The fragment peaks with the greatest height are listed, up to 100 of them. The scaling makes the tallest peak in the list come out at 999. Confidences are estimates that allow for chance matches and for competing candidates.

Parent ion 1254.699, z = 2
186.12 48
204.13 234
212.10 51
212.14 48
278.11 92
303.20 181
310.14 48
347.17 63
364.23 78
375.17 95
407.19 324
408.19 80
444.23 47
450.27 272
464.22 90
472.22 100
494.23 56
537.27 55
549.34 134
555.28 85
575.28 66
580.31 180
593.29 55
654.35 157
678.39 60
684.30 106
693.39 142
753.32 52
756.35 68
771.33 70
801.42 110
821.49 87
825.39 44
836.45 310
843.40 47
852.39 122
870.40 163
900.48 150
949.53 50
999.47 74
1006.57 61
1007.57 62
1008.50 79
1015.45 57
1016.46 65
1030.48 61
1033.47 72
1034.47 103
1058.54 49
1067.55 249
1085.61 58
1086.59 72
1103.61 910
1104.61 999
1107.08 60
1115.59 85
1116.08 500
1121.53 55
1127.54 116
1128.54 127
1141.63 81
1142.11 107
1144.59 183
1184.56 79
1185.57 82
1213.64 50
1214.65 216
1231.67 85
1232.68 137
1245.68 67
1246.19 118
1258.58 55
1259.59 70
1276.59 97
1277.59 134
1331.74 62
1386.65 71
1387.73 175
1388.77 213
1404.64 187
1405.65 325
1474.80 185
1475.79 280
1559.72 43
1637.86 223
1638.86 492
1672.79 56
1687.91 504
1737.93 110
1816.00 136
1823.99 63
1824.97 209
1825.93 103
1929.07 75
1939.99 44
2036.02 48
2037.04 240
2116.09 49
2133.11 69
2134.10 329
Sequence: IIHTDIKPENILLSVNEQYIR 0.90
Chemical formula: C113H186N30O34 | Monoisotopic mass: 2507.3748 Da | Bond coverage: 5 of 20 | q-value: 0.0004 | Source protein: SRSF protein kinase 1 (SRPK1, Q96SB4) | Location: 209-229 | Protein's organism: Homo sapiens
Identified fragments:
m/z 364.23: b3+
m/z 580.31: b5+
m/z 693.39: b6+
m/z 821.49: b7+
m/z 1008.50: y8+
m/z 1144.59: b10-NH3+
m/z 1245.68: parent-H2O++
m/z 1246.19: parent-NH3++
m/z 1687.91: y14+
m/z 1816.00: y15+
m/z 1929.07: y16+

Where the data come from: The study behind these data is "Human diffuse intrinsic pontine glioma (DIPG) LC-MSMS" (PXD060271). Species of origin: Homo sapiens. Experimental condition: material: cells; extract: anti-Flag immunoprecipitation. Enzyme: trypsin. Acquisition: HCD on Q Exactive HF.